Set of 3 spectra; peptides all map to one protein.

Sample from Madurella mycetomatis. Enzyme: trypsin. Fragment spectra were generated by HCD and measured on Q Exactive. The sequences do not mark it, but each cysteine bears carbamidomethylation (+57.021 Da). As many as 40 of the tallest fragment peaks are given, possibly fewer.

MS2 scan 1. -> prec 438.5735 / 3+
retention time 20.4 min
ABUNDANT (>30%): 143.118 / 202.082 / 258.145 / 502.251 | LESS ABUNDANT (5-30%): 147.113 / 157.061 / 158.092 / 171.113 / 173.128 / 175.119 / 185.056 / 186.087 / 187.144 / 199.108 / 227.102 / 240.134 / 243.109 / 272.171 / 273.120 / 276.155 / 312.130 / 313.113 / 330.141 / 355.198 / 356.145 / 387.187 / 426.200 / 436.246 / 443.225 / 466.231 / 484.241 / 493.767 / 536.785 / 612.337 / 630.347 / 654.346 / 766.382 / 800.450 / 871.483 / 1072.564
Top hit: AGISNAGLKPEEK
Certainty: 0.99
Assigned peaks: 147.113 is y1 +K | 276.155 is y2 +E | 502.251 is y4 +PE | 630.347 is y5 +K | 800.450 is y7 +GL | 871.483 is y8 +A | 436.246 is y8++ | 1072.564 is y10 +SN | 536.785 is y10++ | 443.225 is b5 | 258.145 is y2-H2O | 387.187 is y3-H2O | 484.241 is y4-H2O | 612.337 is y5-H2O | 426.200 is b5-NH3 | 143.118 is internal GI-CO | 158.092 is internal NA-CO | 171.113 is internal GI | 186.087 is internal NA | 199.108 is internal PE-CO | 202.082 is internal SN | 227.102 is internal PE | 243.109 is internal NAG | 273.120 is internal SNA | 330.141 is internal SNAG | 355.198 is internal KPE | 356.145 is internal PEE

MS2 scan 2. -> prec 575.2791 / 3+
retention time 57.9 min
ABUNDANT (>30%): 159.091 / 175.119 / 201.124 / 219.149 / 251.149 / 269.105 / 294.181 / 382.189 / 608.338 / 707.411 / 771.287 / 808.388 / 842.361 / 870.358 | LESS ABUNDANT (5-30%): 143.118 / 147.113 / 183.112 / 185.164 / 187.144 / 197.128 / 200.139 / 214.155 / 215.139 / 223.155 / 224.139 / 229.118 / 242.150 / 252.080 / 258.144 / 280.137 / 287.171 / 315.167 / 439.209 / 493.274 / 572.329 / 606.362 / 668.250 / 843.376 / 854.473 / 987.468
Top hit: MHLGCDGVFVGSGIFK
Certainty: 0.99
Assigned peaks: 147.113 is y1 +K | 294.181 is y2 +F | 608.338 is y6 | 707.411 is y7 +V | 854.473 is y8 +F | 269.105 is b2 +MH | 382.189 is b3 +L | 439.209 is b4 +G | 771.287 is b7 +CDG | 870.358 is b8 +V | 842.361 is a8 | 258.144 is internal SGI | 315.167 is internal GSGI

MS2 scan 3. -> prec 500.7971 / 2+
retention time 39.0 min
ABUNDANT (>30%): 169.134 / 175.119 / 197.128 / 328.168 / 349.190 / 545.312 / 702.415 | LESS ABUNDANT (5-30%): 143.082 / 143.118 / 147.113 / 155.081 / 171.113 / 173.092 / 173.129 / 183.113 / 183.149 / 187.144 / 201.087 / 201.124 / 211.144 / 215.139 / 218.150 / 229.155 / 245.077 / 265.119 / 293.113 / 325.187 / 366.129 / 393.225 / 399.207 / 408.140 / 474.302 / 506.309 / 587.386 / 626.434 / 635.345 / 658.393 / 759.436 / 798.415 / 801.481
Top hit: AAVTIPVMAK
Certainty: 0.99
Assigned peaks: 147.113 is y1 +K | 218.150 is y2 +A | 349.190 is y3 +M | 545.312 is y5 +PV | 658.393 is y6 +I | 759.436 is y7 +T | 143.082 is b2 +AA | 201.124 is y2-NH3 | 325.187 is b4-H2O | 328.168 is internal PVM | 399.207 is internal PVMA

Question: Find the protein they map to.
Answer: pyridoxal 5'-phosphate synthase (glutamine hydrolyzing) (MMYC01_203934, A0A175WCW2).

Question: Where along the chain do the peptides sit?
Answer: AAVTIPVMAK (83-92), MHLGCDGVFVGSGIFK (240-255), AGISNAGLKPEEK (295-307).

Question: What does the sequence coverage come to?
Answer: 12% of the sequence (39 out of 313 residues).